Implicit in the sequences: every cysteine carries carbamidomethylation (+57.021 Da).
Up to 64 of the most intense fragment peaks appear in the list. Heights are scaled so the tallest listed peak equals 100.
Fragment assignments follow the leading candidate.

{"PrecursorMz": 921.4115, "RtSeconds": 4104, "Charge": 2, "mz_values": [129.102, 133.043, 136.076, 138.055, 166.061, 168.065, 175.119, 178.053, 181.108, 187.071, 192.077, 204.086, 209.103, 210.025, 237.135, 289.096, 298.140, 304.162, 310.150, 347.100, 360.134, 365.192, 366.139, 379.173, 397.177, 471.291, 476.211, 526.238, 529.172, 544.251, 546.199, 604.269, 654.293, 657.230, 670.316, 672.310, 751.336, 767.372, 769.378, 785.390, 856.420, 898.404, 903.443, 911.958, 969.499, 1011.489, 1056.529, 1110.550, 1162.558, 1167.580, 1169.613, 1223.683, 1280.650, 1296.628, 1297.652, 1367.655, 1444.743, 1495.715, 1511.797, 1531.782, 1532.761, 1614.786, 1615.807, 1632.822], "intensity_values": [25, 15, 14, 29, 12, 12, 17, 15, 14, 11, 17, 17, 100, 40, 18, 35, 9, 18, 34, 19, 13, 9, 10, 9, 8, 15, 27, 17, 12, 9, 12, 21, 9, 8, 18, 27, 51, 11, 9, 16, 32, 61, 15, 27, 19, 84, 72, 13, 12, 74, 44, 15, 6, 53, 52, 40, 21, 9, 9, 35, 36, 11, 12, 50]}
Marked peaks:
ion	m/z
y2	304.162
y4	476.211
y5	604.269
y6	751.336
y7	898.404
y8	1011.489
y9	1110.550
y10	1167.580
y11	1296.628
y12	1367.655
y13	1495.715
b2	187.071
b3	347.100
b5	546.199
b5-NH3	529.172
b6-H2O	657.230
int CQA	360.134
immonium C(cam)	133.043
Proposed sequence: GECQAEGVLFFQGDRE
ID confidence: near certain
Alternatives: none found
Modified residues: only the fixed ones
Formula: C78H116N22O28S
Calculated monoisotopic mass: 1840.8050 Da
Mass error: +1.9 ppm
Backbone bonds with an ion: 12 of 15
Species: Homo sapiens
Peptide ends: one end was not made by the enzyme

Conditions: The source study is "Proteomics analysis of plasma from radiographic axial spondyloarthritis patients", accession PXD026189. Sample origin: Homo sapiens. Sample details: material: depleted plasma; treatment: adalimumab; clinical group: axial spondyloarthritis, non-responder. enzyme=trypsin. Instrument of acquisition: Q Exactive HF.